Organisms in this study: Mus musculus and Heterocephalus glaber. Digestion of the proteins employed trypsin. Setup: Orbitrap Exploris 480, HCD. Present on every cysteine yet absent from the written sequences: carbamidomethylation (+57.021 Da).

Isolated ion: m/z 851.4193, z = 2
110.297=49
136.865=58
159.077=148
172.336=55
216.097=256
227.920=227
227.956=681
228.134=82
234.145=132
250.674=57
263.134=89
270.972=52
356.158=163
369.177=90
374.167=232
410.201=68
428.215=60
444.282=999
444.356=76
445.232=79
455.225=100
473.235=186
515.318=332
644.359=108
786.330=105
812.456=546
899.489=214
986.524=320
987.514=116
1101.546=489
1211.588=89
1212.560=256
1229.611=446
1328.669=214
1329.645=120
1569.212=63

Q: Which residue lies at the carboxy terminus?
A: Lysine, K.

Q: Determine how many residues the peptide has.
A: The peptide has 17 residues.

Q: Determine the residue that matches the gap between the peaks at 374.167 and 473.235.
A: Delta = 99.068; match: valine (V) (residue mass 99.068).

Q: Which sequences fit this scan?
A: ASSQVQDSSPAEAPLSK (confidence 99%)

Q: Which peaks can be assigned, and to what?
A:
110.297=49 [?]
136.865=58 [?]
159.077=148 [b2]
172.336=55 [?]
216.097=256 [internal SQ]
227.920=227 [?]
227.956=681 [?]
228.134=82 [internal QV]
234.145=132 [y2]
250.674=57 [?]
263.134=89 [?]
270.972=52 [?]
356.158=163 [b4-18]
369.177=90 [internal PAEA]
374.167=232 [b4]
410.201=68 [?]
428.215=60 [?]
444.282=999 [y4]
444.356=76 [?]
445.232=79 [?]
455.225=100 [b5-18]
473.235=186 [b5]
515.318=332 [y5]
644.359=108 [y6]
786.330=105 [b8-17]
812.456=546 [y8]
899.489=214 [y9]
986.524=320 [y10]
987.514=116 [?]
1101.546=489 [y11]
1211.588=89 [y12-18]
1212.560=256 [y12-17]
1229.611=446 [y12]
1328.669=214 [y13]
1329.645=120 [?]
1569.212=63 [?]